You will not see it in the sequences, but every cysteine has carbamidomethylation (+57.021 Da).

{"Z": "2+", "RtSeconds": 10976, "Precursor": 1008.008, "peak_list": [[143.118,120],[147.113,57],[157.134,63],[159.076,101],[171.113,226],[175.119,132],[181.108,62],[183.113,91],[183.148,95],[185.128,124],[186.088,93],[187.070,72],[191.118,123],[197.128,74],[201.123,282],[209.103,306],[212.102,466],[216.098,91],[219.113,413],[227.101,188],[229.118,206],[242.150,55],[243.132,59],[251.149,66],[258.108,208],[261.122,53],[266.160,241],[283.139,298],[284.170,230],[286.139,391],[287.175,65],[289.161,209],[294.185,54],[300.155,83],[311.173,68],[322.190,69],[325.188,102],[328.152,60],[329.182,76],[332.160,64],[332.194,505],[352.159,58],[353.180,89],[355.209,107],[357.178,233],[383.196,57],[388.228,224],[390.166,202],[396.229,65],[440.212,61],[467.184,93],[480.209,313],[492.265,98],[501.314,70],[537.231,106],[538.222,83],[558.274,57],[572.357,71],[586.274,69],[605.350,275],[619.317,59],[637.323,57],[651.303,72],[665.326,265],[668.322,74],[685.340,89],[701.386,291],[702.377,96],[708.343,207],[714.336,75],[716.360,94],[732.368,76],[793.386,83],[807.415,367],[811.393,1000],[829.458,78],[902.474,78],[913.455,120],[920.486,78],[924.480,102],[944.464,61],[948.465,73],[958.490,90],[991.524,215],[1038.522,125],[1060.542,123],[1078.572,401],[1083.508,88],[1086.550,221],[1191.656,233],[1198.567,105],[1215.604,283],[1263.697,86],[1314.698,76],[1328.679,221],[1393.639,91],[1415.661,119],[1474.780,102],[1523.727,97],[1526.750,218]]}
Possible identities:
  IDLENTLEQEQEALVNR with an M+1 precursor: fairly confident, 90%
Mods: none
Monoisotopic mass: 2013.0015 Da
Intensity explained: 19%
Bonds covered: 12 of 16
Species: Homo sapiens
Fragment matches: y1 175.119; a2 201.123; b2 229.118; y2 289.161; y3 388.228; y4 501.314; y5 572.357; b6-H2O 668.322; y6 701.386; y7 829.458; y8 958.490; b9-H2O 1038.522; y9 1086.550; y10-NH3 1198.567; y10 1215.604; y11 1328.679; y13-NH3 1526.750

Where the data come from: The analysed material came from Homo sapiens. The sample: material: colon mucosa biopsy; clinical group: rheumatoid arthritis, gastrointestinal healthy; method: label-free LC-MS/MS, Q Exactive Plus, positive DDA. Peptides were produced with trypsin as the protease. Dissociation method: HCD.